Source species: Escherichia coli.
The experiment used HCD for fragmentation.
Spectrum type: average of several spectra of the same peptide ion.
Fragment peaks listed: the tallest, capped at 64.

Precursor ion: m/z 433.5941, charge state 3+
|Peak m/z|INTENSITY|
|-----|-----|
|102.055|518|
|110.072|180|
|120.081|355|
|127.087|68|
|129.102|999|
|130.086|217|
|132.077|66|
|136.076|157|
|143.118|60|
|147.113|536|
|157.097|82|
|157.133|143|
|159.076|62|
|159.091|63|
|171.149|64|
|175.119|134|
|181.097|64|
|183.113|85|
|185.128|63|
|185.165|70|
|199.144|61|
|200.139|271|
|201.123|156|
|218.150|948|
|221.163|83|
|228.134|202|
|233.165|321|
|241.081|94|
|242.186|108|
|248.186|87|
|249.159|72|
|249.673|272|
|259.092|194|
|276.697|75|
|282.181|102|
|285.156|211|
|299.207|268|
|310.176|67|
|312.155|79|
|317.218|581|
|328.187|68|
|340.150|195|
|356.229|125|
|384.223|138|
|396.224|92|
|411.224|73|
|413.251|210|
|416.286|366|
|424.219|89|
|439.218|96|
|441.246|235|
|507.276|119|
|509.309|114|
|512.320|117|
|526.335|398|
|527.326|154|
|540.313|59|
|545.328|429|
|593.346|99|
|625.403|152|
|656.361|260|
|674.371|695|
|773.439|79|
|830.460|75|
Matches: {"LKNLGVEEVVAK": "very high, 99%"}
Calculated monoisotopic mass: 1297.7606 Da
Matched intensity: 69%
Bond coverage: 11 of 11
Peak assignments: y1 +K (147.113), y2 +A (218.150), y3 +V (317.218), y4 +V (416.286), y5 +E (545.328), y6 +E (674.371), y7 +V (773.439), y8 +G (830.460), y11^2 +KNL (593.346), b2 +LK (242.186), b3 +N (356.229), b5 +LG (526.335), b6 +V (625.403), y1-H2O (129.102), y1-NH3 (130.086), y2-H2O (200.139), y2-NH3 (201.123), y3-H2O (299.207), y6-H2O (656.361), b5-NH3 (509.309), int(GV) (157.097), int(VV-CO) (171.149), int(VV) (199.144), int(NL) (228.134), int(EE-H2O) (241.081), int(EE) (259.092), int(NLG) (285.156), int(EVV-H2O) (310.176), int(EVV) (328.187), int(NLGV) (384.223), int(KNLG) (413.251), Imm-E (102.055)